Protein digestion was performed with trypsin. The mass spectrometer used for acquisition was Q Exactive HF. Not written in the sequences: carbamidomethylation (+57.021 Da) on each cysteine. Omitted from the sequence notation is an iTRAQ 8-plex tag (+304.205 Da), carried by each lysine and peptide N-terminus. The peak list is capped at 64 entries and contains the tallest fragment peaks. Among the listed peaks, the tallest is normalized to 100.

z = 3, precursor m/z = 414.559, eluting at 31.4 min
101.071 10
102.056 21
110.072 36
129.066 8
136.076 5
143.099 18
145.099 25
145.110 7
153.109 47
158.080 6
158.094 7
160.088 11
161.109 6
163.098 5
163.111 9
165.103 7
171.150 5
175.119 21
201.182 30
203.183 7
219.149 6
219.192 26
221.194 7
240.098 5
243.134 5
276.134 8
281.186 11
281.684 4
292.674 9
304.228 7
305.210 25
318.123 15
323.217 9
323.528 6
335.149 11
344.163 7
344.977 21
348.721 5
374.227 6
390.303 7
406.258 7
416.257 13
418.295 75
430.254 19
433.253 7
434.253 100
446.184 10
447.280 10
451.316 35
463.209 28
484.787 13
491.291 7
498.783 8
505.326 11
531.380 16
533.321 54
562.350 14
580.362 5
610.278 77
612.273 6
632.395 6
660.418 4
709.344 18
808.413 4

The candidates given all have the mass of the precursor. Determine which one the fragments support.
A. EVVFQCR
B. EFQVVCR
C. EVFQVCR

A
b and y ions matched to peaks: 9 for A, 4 for B and 6 for C.

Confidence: high
Peak identities: b1 (434.25) | y4 (610.28) | b2 (533.32) | y3 (463.21) | tag ion (305.21) | imm(E) (102.06) | y1 (175.12) | y5 (709.34) | y2-17 (318.12) | a2 (505.33) | y2 (335.15) | imm(Q) (101.07) | y3-17 (446.18) | y1-17 (158.09) | a1 (406.26) | b3 (632.40) | y6 (808.41)